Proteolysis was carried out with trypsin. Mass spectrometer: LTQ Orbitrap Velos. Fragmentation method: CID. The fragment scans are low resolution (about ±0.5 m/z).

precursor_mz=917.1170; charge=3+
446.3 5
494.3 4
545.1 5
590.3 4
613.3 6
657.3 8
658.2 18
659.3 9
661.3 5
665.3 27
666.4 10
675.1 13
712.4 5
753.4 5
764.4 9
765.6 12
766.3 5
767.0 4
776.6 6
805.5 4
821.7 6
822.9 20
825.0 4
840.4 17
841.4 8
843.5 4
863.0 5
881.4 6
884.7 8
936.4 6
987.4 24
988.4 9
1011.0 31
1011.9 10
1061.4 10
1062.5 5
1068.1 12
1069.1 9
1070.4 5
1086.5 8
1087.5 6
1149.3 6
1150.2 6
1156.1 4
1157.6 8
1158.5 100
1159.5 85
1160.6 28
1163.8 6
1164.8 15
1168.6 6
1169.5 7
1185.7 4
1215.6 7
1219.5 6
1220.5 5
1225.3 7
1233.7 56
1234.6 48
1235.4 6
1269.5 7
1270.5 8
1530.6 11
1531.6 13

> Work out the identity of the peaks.
590.3 -> y5, 753.4 -> y6, 840.4 -> y7, 987.4 -> y8, 494.3 -> y8 2+, 1086.5 -> y9, 1215.6 -> y10, 1530.6 -> y13, 765.6 -> y13 2+, 1011.0 -> y17 2+, 1068.1 -> y18 2+, 1233.7 -> y21 2+, 822.9 -> y21 3+, 1219.5 -> b10, 665.3 -> y11-NH3 2+ or y11-H2O 2+, 841.4 -> y7 iso1, 988.4 -> y8 iso1, 1087.5 -> y9 iso1, 1220.5 -> b10 iso1

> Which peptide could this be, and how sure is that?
{"FK(+8)PAYNPYTEPSMEVFSYHQGLK(+8)": "confident"}

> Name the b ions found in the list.
b10.